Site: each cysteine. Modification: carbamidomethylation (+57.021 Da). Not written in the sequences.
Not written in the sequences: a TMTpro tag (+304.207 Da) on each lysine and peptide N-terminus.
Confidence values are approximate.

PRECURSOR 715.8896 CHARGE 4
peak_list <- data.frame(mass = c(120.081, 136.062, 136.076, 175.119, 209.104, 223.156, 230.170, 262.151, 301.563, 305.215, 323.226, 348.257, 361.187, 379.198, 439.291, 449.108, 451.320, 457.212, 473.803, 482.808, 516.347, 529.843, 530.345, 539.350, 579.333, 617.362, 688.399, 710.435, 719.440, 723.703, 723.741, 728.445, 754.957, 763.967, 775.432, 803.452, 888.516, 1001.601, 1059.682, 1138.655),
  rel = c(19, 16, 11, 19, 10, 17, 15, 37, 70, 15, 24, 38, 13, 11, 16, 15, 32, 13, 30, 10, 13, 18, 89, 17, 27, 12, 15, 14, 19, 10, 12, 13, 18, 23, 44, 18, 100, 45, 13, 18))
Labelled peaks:
  175.119 y1
  262.151 y2
  617.362 y5
  688.399 y6
  775.432 y7
  888.516 y8
  1001.601 y9
  1138.655 y10
  439.291 b3-H3PO4^2
  482.808 b4-H3PO4^2
  539.350 b5-H3PO4^2
  579.333 b5-H2O^2
  305.215 tag ion
Sequence: KAS(ph)SLPPTT(ph)AHILSALLESR (less likely); or KAS(ph)S(ph)LPPTTAHILSALLESR (less likely); or KAS(ph)SLPPT(ph)TAHILSALLESR (less likely); or KASS(ph)LPPTT(ph)AHILSALLESR (less likely)
Species: Mus musculus

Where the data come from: Taxonomy: Mus musculus. Digestion was done with trypsin. Fragment spectra were generated by HCD and measured on Q Exactive HF.